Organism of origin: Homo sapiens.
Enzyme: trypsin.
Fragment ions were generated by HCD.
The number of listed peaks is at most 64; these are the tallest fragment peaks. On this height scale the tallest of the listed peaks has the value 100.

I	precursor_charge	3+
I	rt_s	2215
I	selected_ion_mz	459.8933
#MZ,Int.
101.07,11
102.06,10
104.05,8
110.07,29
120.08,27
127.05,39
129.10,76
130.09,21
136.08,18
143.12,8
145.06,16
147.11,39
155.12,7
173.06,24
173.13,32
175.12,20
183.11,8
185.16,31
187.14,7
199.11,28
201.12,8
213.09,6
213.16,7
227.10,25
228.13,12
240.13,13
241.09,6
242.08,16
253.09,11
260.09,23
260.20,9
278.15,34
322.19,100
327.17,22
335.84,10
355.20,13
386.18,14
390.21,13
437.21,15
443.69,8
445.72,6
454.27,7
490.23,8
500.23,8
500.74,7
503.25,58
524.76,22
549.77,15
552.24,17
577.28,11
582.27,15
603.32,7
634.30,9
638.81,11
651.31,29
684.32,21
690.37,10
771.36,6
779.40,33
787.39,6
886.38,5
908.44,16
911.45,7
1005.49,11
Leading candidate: GDSLPEKVDDFR
Confidence: very strong, 99%
Also possible: nothing close
Modified residues: none; Formula: C59H92N16O22; Monoisotopic mass: 1376.6572 Da; Bond coverage: 10 of 11; Protein: Coiled-coil domain-containing protein 63 (CCDC63, Q8NA47); Position in protein: 545-556; Organism: Homo sapiens; Observed mass: 1376.658 Da; Stretches of unproven order: G1-D2
Assignments:
322.19,y2
503.25,y8++
779.40,y6
651.31,y5
120.08,F immonium
173.06,b2
260.09,b3
684.32,int PEKVDD
175.12,y1
552.24,y4
145.06,a2
908.44,y7
242.08,b3-H2O
437.21,y3
355.20,int PEK
390.21,y6++
1005.49,y8
102.06,E immonium
445.72,y7-H2O++